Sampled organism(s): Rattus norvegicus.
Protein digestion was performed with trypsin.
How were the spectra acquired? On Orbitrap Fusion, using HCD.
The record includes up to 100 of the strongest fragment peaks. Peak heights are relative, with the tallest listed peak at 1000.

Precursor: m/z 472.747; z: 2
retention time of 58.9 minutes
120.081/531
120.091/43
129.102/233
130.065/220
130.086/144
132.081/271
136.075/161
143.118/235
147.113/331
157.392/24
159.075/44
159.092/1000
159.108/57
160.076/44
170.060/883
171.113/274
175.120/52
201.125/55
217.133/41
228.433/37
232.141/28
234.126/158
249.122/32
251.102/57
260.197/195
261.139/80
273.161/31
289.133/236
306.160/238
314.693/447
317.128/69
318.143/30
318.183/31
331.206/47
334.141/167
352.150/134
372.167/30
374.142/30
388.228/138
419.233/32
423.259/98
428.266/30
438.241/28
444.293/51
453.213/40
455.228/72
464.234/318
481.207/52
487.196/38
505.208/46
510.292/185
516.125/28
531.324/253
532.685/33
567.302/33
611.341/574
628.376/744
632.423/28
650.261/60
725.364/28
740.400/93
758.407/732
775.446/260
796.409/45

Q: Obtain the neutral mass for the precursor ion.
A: 943.479 Da, found by subtracting 1.00728 from the m/z and multiplying the difference by 2.

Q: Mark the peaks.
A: 159.092 [immonium W]; 758.407 [y6]; 611.341 [y5]; 120.081 [immonium F]; 147.113 [y1]; 464.234 [precursor-NH3²⁺]; 306.160 [a2]; 129.102 [y1-H2O]; 260.197 [y2]; 510.292 [y4]; 334.141 [TSY-H2O internal]; 136.075 [immonium Y]; 130.086 [y1-NH3]; 352.150 [TSY internal]; 423.259 [y3]; 740.400 [y6-H2O]; 251.102 [SY internal]; 249.122 [FT internal]

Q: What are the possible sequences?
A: {"WFTSYLK": "secure, 99%"}

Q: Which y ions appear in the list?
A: y1, y2, y3, y4, y5 and y6.

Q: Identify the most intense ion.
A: That's immonium W at m/z 159.092, in other words the immonium ion of tryptophan.

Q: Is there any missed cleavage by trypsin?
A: No missed cleavages.

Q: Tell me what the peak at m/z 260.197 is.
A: The m/z 260.197 peak is y2, meaning the last 2 residues (LK), charge 1+.